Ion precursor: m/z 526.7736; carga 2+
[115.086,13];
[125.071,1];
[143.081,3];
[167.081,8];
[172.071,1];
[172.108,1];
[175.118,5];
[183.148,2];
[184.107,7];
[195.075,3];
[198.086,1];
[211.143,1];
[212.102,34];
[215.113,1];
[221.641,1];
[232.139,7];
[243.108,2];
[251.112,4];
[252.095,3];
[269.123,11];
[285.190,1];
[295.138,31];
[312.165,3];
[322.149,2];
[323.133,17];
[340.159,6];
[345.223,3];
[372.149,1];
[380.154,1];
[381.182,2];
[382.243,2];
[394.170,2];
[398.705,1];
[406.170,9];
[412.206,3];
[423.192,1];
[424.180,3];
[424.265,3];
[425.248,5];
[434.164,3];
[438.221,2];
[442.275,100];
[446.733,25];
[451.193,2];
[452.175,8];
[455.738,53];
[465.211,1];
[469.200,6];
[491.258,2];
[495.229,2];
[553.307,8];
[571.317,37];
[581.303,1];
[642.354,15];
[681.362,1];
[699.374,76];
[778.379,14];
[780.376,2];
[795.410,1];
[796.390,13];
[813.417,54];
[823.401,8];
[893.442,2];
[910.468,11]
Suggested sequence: AAPNGAEPLGR (0.99)
Chemical formula: C44H73N15O15
Precursor mass error: -8.0 ppm
Explained intensity: 78%
Bonds covered: 10 of 10
Protein: Carbohydrate sulfotransferase 14 (CHST14, Q8NCH0)
Location: 10-20
Measured neutral mass: 1051.533 Da
Order taken from the database: none
Interpreted peaks: a2 (115.086); b2-H2O (125.071); b2 (143.081); int. NG (172.071); y1 (175.118); int. PL-CO (183.148); int. PN-CO (184.107); int. PL (211.143); int. PN (212.102); y2-NH3 (215.113); y2 (232.139); int. NGA (243.108); int. PNG (269.123); int. APNG (340.159); y3 (345.223); int. NGAE (372.149); b5-NH3 (394.170); y4-H2O (424.265); y4-NH3 (425.248); y4 (442.275); y9-H2O++ (446.733); y9++ (455.738); b6-NH3 (465.211); int. PNGAE (469.200); y10++ (491.258); y5-H2O (553.307); y5 (571.317); y6 (642.354); y7-H2O (681.362); y7 (699.374); y8-H2O (795.410); y8-NH3 (796.390); y8 (813.417); y9-NH3 (893.442); y9 (910.468)

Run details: The biological source of the sample is Homo sapiens. The technique used to fragment the peptides was HCD.